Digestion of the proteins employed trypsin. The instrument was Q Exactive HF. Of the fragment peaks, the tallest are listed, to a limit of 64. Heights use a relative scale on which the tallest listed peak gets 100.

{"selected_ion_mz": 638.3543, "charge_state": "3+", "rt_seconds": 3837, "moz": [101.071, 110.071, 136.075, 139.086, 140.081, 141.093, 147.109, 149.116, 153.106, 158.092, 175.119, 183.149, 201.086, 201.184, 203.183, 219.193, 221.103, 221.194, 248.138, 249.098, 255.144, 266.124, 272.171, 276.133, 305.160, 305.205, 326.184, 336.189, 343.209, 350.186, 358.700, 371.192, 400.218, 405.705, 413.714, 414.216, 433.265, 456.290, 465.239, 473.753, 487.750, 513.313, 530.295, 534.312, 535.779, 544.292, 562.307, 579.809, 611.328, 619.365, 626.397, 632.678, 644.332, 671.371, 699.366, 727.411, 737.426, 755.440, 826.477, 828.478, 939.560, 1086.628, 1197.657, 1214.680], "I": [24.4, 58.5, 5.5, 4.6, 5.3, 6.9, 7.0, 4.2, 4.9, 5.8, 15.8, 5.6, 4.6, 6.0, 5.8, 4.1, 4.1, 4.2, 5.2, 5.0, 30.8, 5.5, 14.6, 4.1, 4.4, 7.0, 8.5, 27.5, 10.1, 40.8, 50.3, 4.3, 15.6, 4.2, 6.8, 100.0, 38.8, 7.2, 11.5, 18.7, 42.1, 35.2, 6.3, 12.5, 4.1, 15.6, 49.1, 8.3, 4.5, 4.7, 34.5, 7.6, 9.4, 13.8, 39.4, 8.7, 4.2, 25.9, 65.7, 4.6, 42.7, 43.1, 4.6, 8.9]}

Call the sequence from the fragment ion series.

A precursor at m/z 638.3543 with charge 3+ means a neutral mass of 1912.041 Da.

y-ion series, C-terminus onward, starting at 19.018 (water plus a proton):
y1 175.119: +156.101 = R
y2 272.171: +97.052 = P
y3 343.209: +71.038 = A
y4 456.290: +113.081 = L/I
y5 513.313: +57.023 = G
y6 626.397: +113.084 = L/I
y7 755.440: +129.043 = E
y8 826.477: +71.037 = A
y9 939.560: +113.083 = L/I
y10 1086.628: +147.068 = F
y11 1214.680: +128.052 = Q
Mass difference, last y ion to MH+: 698.37 = a gap of unknown composition

b series, N-terminal end first, starting from the mass of a proton (1.007):
b1 433.265: +432.258 = Q with the terminal +304.21
b2 562.307: +129.042 = E
b3 699.366: +137.059 = H

The matched sequence, [iTRAQ8plex]-QEHQFLAELGLAPR, has a theoretical mass of 1912.047 Da. These steps cannot tell L from I.

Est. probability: 99%
Peak labels: 414.216 -> b4++, 826.477 -> y8+, 110.071 -> H immonium, 562.307 -> b2+, 1086.628 -> y10+, 939.560 -> y9+, 487.750 -> b5++, 350.186 -> b3++, 699.366 -> b3+, 433.265 -> b1+, 513.313 -> y5+, 626.397 -> y6+, 255.144 -> y2-NH3+, 755.440 -> y7+, 101.071 -> Q immonium, 175.119 -> y1+, 544.292 -> b6++, 272.171 -> y2+, 671.371 -> a3+, 534.312 -> a2+, 343.209 -> y3+, 644.332 -> b8++, 1214.680 -> y11+, 326.184 -> y3-NH3+, 579.809 -> b7++, 632.678 -> precursor-NH3+++, 456.290 -> y4+, 158.092 -> y1-NH3+, 266.124 -> int. HQ, 248.138 -> int. QF-CO, 201.086 -> int. AE, 1197.657 -> y11-NH3+, 371.192 -> int. AELG, 405.705 -> b4-NH3++, 737.426 -> y7-H2O+, 535.779 -> b6-NH3++, 276.133 -> int. QF